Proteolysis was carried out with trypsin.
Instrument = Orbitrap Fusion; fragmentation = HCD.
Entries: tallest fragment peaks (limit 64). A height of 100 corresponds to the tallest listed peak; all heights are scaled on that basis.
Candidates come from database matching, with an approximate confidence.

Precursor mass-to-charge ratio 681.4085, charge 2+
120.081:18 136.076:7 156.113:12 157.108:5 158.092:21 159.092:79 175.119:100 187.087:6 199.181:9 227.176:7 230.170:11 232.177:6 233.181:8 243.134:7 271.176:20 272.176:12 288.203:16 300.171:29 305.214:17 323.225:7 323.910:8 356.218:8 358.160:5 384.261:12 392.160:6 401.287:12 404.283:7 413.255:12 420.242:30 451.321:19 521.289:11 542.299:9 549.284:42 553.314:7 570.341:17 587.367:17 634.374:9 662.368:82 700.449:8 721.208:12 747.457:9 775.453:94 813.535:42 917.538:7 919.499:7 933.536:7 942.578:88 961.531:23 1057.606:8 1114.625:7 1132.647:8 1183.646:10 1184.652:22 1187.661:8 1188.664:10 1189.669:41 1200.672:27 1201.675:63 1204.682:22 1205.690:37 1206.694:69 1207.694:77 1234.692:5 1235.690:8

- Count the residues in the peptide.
  It has 8 residues.

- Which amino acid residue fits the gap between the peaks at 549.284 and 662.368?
  That is a gap of 113.084, so it matches leucine or isoleucine (L/I) (residue mass 113.084).

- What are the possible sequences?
  [TMTpro]-DEIIWLLR, 99%

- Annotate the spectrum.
  175.119 is y1, 775.453 is b4, 942.578 is y7, 662.368 is b3, 159.092 is immonium W, 549.284 is b2, 813.535 is y6, 420.242 is b1, 300.171 is int. IW, 961.531 is b5, 158.092 is y1-NH3, 271.176 is y2-NH3, 570.341 is y4-NH3, 587.367 is y4, 305.214 is intact tag, 288.203 is y2, 401.287 is y3, 413.255 is int. IIW, 384.261 is y3-NH3, 272.176 is int. IW-CO, 521.289 is a2, 199.181 is int. II-CO, 747.457 is a4, 634.374 is a3, 542.299 is int. EIIW, 356.218 is int. EII, 700.449 is y5, 243.134 is int. EI, 227.176 is int. II, 933.536 is a5, 157.108 is y1-H2O

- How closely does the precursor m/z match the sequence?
  Theoretical m/z = 681.4092, thus error = -1.1 ppm.

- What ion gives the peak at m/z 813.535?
  The peak at m/z 813.535 is assigned to y6, which represents the last 6 residues (IIWLLR), charge 1+.

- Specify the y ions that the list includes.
  y1, y2, y3, y4, y5, y6 and y7.